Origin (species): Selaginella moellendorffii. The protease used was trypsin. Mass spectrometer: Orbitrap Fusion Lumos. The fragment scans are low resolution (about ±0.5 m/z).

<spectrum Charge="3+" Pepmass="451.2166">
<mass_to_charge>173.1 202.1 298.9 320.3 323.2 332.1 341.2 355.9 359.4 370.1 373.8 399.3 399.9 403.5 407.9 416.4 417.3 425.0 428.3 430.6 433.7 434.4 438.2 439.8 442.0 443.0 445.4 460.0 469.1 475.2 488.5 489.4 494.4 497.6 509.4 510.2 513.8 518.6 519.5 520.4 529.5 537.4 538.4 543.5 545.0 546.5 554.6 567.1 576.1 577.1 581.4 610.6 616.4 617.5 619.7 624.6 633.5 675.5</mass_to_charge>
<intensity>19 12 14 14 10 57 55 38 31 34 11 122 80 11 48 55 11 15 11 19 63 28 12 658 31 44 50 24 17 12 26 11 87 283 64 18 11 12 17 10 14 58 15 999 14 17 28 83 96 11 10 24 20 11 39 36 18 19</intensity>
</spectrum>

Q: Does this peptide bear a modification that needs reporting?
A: No, nothing to report.

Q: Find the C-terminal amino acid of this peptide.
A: Arginine (R)

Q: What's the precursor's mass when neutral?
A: By the relation M = (m/z − 1.00728) × 3, M is 1350.628 Da.

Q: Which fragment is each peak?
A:
* 355.9 = y(6)^2
* 399.3 = y(7)^2 +S
* 497.6 = y(9)^2 +PV
* 554.6 = y(10)^2 +N
* 439.8 = y(8)-H2O^2

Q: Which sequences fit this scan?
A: EDNPVSNGHNIR (very high, 98%)

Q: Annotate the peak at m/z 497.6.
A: The m/z 497.6 peak is y(9)^2, meaning the last 9 residues (PVSNGHNIR), charge 2+.

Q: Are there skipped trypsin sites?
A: None present.